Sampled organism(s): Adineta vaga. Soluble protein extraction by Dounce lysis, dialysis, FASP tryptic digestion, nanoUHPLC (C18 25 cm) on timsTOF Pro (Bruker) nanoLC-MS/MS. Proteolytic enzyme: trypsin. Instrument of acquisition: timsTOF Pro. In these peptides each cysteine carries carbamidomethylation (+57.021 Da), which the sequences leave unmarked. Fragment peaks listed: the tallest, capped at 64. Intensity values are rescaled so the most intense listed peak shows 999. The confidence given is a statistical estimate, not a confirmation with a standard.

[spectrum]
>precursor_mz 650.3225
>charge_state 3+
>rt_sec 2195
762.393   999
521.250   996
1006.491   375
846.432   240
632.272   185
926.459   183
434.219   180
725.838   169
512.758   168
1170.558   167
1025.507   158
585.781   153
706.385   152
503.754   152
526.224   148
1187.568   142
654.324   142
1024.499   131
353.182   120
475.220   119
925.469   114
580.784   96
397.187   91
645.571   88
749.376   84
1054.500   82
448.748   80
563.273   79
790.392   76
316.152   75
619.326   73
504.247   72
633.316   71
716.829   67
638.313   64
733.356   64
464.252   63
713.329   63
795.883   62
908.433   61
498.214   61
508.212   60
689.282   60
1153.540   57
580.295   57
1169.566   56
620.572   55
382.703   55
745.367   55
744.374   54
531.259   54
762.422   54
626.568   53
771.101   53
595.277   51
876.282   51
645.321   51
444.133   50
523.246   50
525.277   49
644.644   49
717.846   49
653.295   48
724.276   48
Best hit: EQLKPQGNEYLQSVCR
Certainty: 90%
Molecular formula: C82H133N25O28S | Calculated monoisotopic mass: 1947.9473 Da | Mass error: -0.8 ppm | Intensity explained: 63% | Bond coverage: 7 of 15 | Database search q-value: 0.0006 | Stretches of unproven order: E1-Q2, L3-K4, P5-N8, L11-Q12, V14-R16
Fragment annotation: y3 at 434.219, y4 at 521.250, y6 at 762.393, y8 at 1054.500, y12++ at 725.838, y14++ at 846.432, b9 at 1024.499, b9++ at 512.758, b10 at 1187.568, y5-H2O++ at 316.152, y6-NH3 at 745.367, y7-NH3 at 908.433, y12-H2O++ at 716.829, b3-H2O at 353.182, b6-H2O at 706.385, b7-NH3++ at 382.703, b9-H2O at 1006.491, b9-H2O++ at 503.754, b9-NH3++ at 504.247, b10-H2O at 1169.566, b10-NH3++ at 585.781, b13-H2O++ at 749.376, precursor-NH3+++ at 644.644, internal-PQGNE at 526.224, b9 M+1 at 1025.507